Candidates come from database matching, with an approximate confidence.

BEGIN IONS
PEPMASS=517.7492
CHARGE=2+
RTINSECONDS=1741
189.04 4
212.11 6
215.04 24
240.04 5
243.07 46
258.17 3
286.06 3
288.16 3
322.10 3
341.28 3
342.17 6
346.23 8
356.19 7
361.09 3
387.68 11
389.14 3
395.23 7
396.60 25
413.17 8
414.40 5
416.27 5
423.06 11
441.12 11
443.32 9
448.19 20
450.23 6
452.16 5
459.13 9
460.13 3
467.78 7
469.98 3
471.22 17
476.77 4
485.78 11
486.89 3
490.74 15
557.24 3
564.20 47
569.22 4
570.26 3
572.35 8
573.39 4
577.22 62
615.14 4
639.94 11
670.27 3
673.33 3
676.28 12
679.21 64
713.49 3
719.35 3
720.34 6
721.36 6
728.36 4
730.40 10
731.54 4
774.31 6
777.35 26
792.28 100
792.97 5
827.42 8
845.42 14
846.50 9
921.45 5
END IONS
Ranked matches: {"LELDGGQM[Oxidation]R": "very high"}
Mods: oxidation on M8
Monoisotopic mass: 1033.4862 Da
Cleavages seen: 6 of 8
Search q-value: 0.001
Observed mass: 1033.484 Da
Order taken from the database: M8-R9
Marked peaks:
322.10	y2
450.23	y3
564.20	y5
679.21	y6
792.28	y7
396.60	y7++
921.45	y8
243.07	b2
356.19	b3
471.22	b4
774.31	y7-H2O
387.68	y7-H2O++
215.04	a2
557.24	a6

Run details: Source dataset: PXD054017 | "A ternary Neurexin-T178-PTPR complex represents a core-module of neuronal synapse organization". The study's record names Mus musculus and Rattus norvegicus. Experimental condition: material: brain membrane fraction; treatment: affinity purification with anti-NRX1-3; method: Orbitrap Elite, CID top10. Peptides were produced with trypsin as the protease. Peptides were fragmented with CID. Fragment m/z values are accurate only to about 0.5.